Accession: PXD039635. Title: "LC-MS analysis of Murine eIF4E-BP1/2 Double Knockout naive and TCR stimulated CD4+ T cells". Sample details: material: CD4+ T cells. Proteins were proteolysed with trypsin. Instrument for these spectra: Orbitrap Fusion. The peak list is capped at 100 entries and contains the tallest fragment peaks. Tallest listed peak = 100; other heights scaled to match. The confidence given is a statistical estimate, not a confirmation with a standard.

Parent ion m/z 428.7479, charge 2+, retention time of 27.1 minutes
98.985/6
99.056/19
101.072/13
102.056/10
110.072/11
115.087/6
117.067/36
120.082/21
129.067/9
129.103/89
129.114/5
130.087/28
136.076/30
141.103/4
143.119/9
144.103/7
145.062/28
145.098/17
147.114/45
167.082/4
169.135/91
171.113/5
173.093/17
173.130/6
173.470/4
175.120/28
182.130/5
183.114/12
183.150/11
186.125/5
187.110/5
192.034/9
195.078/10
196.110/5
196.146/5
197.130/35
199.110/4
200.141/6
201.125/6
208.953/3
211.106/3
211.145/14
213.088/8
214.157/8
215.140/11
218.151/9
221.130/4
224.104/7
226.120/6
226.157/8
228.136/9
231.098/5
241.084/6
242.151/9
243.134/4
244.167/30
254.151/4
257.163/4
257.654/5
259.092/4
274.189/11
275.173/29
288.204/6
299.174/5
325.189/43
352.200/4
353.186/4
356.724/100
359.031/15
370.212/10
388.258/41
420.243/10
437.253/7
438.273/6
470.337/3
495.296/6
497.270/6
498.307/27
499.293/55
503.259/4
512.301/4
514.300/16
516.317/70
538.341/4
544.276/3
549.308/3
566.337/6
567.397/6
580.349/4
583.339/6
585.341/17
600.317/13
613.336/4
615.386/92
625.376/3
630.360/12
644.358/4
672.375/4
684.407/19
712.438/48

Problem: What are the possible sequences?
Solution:
* GSPVQLGAK (almost certain, 99%)

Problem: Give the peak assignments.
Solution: 147.114 is y1 +K | 218.151 is y2 +A | 275.173 is y3 +G | 388.258 is y4 +L | 516.317 is y5 +Q | 615.386 is y6 +V | 712.438 is y7 +P | 356.724 is y7^2 | 145.062 is b2 +GS | 129.103 is y1-H2O | 130.087 is y1-NH3 | 200.141 is y2-H2O | 201.125 is y2-NH3 | 257.163 is y3-H2O | 499.293 is y5-NH3 | 224.104 is b3-H2O | 117.067 is a2 | 242.151 is internal-LGA | 299.174 is internal-QLG | 325.189 is internal-PVQ | 370.212 is internal-QLGA | 438.273 is internal-PVQL | 495.296 is internal-PVQLG | 566.337 is internal-PVQLGA | 101.072 is imm. Q